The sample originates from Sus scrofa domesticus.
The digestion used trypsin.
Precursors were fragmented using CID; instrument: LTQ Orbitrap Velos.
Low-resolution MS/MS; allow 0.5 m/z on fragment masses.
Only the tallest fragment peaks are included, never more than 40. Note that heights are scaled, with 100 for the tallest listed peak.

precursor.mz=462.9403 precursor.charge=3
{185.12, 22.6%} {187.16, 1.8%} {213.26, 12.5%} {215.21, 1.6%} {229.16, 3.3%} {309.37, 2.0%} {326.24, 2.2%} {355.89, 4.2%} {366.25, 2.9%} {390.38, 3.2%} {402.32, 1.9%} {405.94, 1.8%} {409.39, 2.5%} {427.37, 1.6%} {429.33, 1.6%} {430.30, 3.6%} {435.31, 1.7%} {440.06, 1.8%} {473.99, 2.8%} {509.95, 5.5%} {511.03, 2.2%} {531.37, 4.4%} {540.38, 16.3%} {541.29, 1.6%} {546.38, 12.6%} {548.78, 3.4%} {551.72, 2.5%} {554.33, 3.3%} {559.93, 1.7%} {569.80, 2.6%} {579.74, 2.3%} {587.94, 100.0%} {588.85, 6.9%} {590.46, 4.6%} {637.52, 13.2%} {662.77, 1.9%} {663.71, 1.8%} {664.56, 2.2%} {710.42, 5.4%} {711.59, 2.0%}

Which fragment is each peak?
185.12,a2
213.26,b2
326.24,b3
355.89,b6++
473.99,y8++
531.37,y9++
587.94,y10++
590.46,y5
637.52,y11++
710.42,b6
711.59,b6 isotope

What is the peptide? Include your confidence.
* LVLDRISSLSQR | secure, 99%

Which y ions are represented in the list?
y5, y8, y9, y10 and y11.

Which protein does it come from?
Membrane metalloendopeptidase like 1 (MMEL1, A0A8D2CJC6), residues 461 to 472 (not unique: other genes encoding it, 1).